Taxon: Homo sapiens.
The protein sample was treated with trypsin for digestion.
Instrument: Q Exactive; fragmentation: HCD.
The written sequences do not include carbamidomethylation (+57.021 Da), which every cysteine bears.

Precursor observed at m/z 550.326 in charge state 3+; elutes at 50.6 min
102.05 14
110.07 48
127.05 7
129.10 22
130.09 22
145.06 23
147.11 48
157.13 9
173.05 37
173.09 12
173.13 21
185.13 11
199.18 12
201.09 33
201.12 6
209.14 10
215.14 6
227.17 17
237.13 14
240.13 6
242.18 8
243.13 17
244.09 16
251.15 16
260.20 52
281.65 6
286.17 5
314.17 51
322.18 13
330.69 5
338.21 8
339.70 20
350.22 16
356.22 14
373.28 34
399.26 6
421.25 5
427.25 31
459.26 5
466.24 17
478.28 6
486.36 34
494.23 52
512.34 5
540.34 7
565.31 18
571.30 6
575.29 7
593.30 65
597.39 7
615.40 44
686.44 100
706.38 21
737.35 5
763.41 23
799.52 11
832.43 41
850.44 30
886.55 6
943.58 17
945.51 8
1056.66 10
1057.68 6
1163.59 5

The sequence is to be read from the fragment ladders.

Precursor: m/z 550.326; charge: 3+; neutral mass: 1647.956 Da.

y ions read from the C-terminal end; the starting point is water plus a proton (19.018):
y1 147.11: +128.09 = K
y2 260.20: +113.09 = L/I
y3 373.28: +113.08 = L/I
y4 486.36: +113.08 = L/I
y5 615.40: +129.04 = E
y6 686.44: +71.04 = A
y7 799.52: +113.08 = L/I
y8 886.55: +87.03 = S
y9 943.58: +57.03 = G
y10 1056.66: +113.08 = L/I
End of the y ladder to MH+: 592.30 = a stretch that the mass alone does not identify

With a proton (1.007) as the starting point, the b ladder from the N-terminus reads:
b2 173.05: +172.04 = maybe D + G; order not shown
b3 244.09: +71.04 = A
b5 494.23: +250.14 = maybe H + L/I; order not shown
b6 593.30: +99.07 = V
b7 706.38: +113.08 = L/I
b8 763.41: +57.03 = G
b9 850.44: +87.03 = S

These singly charged ions give only part of the sequence: (172.04 Da)A(250.14 Da)VLGSLAELLLK. Any L could be I.

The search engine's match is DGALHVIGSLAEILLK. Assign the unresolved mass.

172.04: DG, 172.048 by calculation
250.14: LH, 250.143 by calculation
The whole peptide comes to 1647.956 Da, against 1647.956 measured.

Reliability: very strong, 99%
What each peak is:
immonium E: 102.05
immonium H: 110.07
y1-H2O: 129.10
y1-NH3: 130.09
a2: 145.06
y1: 147.11
internal AL-CO: 157.13
b2: 173.05
internal AE-CO: 173.09
internal SL-CO: 173.13
internal AL: 185.13
internal IL-CO: 199.18
internal AE: 201.09
internal SL: 201.12
internal HV-CO: 209.14
internal EI-CO: 215.14
internal IL: 227.17
internal HV: 237.13
y2-H2O: 242.18
internal EI: 243.13
b3: 244.09
internal LH: 251.15
y2: 260.20
internal LAE: 314.17
internal ALH: 322.18
internal EIL-H2O: 338.21
internal LHV: 350.22
internal EIL: 356.22
y3: 373.28
internal ALHV: 421.25
internal LAEI: 427.25
a5: 466.24
y4: 486.36
b5: 494.23
a6: 565.31
b6-H2O: 575.29
b6: 593.30
y5-H2O: 597.39
y5: 615.40
y6: 686.44
b7: 706.38
b8: 763.41
y7: 799.52
b9-H2O: 832.43
b9: 850.44
y8: 886.55
y9: 943.58
b10-H2O: 945.51
y10: 1056.66